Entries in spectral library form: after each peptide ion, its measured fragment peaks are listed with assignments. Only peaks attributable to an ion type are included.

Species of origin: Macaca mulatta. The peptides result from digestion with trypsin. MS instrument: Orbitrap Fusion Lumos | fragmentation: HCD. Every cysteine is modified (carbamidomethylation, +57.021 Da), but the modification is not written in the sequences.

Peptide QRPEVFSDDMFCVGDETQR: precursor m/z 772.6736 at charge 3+
175.119	13	y1
227.102	6	internal-PE
308.107	8	internal-FC
493.247	15	b4-18
528.738	8	b9-18(2+)
533.268	17	y4
537.748	24	b9(2+)
610.341	11	b5
648.296	15	y5
705.318	100	y6
757.409	8	b6
804.388	44	y7
964.418	49	y8
1057.449	8	b9-17
1074.485	58	b9
1111.491	27	y9
1205.531	33	b10
1352.595	17	b11
Confidence: 0.99